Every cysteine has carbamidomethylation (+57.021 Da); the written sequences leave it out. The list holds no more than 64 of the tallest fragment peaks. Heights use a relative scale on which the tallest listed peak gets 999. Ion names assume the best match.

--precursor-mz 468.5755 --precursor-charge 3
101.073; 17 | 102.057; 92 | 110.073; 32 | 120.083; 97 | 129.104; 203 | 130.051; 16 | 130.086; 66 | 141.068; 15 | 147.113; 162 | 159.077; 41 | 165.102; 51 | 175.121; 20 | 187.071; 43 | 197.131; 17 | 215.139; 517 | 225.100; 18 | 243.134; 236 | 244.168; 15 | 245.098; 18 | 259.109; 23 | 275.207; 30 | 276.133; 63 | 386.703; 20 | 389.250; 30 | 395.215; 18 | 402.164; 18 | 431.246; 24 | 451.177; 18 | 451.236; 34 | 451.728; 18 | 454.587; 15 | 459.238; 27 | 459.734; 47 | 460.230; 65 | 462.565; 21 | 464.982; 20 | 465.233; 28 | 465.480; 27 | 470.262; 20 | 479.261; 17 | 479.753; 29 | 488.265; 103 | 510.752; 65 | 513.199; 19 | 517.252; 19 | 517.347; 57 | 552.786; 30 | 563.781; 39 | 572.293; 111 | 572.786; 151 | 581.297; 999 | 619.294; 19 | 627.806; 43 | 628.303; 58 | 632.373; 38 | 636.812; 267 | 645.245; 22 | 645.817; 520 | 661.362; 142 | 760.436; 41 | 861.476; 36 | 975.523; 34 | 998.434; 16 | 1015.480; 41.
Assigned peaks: 147.113 y1; 275.207 y2; 389.250 y3; 517.347 y4; 632.373 y5; 760.436 y6; 861.476 y7; 431.246 y7(2+); 975.523 y8; 488.265 y8(2+); 552.786 y9(2+); 581.297 y10(2+); 645.817 y11(2+); 243.134 b2; 1015.480 b9; 129.104 y1-H2O; 130.086 y1-NH3; 479.261 y8-H2O(2+); 479.753 y8-NH3(2+); 572.293 y10-H2O(2+); 572.786 y10-NH3(2+); 636.812 y11-H2O(2+); 998.434 b9-NH3; 215.139 a2; 159.077 int EG-CO; 187.071 int EG; 402.164 int GENT
Candidates, best first:
1) LEGENTQDKNKK | 99%
Molecular formula: C57H98N18O23
Precursor error: -0.4 ppm
Explained intensity: 75%
Bonds covered: 11 of 11
From protein: Staphylococcal nuclease domain-containing protein 1 (SND1, Q7KZF4)
Location: 378-389
Taxon: Homo sapiens
Order taken from the database: none

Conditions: The sample was taken from Homo sapiens. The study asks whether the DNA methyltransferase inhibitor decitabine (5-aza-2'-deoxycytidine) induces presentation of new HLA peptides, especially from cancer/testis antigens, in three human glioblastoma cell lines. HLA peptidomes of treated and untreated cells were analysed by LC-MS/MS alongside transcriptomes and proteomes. Recorded for this sample: material: glioblastoma cell line cells. Fragmented using HCD.